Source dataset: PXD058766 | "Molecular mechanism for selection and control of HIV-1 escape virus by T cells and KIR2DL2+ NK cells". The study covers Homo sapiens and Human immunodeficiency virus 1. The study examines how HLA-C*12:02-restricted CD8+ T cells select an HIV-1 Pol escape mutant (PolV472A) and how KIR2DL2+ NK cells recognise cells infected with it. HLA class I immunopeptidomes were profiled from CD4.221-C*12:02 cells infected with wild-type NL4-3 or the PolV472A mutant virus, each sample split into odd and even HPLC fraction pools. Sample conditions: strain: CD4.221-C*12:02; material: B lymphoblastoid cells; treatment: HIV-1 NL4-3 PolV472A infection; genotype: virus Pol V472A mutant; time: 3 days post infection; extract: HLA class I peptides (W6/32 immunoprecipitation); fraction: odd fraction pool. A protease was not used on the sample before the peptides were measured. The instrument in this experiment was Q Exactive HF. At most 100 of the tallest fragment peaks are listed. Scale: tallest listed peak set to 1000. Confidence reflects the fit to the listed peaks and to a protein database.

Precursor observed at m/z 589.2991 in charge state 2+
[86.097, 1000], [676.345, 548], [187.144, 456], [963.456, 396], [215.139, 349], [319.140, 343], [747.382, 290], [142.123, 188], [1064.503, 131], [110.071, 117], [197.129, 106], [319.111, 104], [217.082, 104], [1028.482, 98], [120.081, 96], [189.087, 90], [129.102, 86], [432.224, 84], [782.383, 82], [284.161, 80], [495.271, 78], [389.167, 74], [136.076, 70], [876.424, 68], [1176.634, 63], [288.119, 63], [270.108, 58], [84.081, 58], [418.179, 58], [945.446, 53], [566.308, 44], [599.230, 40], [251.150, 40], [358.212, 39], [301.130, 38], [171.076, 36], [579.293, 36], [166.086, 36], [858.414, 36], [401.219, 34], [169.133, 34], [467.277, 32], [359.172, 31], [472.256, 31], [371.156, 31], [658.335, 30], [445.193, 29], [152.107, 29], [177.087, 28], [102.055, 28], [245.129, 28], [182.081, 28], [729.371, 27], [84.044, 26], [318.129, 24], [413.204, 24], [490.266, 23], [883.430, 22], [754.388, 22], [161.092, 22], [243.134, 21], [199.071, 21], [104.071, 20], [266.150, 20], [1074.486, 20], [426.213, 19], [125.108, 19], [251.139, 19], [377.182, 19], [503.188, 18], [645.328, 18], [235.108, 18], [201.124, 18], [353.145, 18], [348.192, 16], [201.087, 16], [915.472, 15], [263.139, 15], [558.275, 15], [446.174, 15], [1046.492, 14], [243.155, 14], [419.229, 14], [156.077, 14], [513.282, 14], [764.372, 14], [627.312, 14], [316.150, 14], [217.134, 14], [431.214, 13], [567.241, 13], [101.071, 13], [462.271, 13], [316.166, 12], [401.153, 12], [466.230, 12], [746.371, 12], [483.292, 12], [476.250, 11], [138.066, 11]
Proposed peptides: {"ITSEAPFLHY": 0.99}
Modifications: none
Precursor mass error: +1.8 ppm
Share of listed intensity explained: 74%
Bond coverage: 9 of 9
Source protein: Coronin-1A (CORO1A, P31146)
Residues: 297-306
Fragment matches:
182.081 y1+
319.140 y2+
432.224 y3+
579.293 y4+
676.345 y5+
747.382 y6+
876.424 y7+
963.456 y8+
1064.503 y9+
215.139 b2+
431.214 b4+
746.371 b7+
301.130 y2-H2O+
858.414 y7-H2O+
945.446 y8-H2O+
1046.492 y9-H2O+
197.129 b2-H2O+
284.161 b3-H2O+
413.204 b4-H2O+
187.144 a2+
161.092 int TS-CO
171.076 int TS-H2O
189.087 int TS
199.071 int SE-H2O
201.087 int EA
217.082 int SE
217.134 int PF-CO
245.129 int PF
251.150 int LH
270.108 int SEA-H2O
288.119 int SEA
316.166 int APF
318.129 int TSE
358.212 int PFL
389.167 int TSEA
495.271 int PFLH
84.044 imm(E-H2O)
86.097 imm(L/I)
102.055 imm(E)
110.071 imm(H)
120.081 imm(F)
136.076 imm(Y)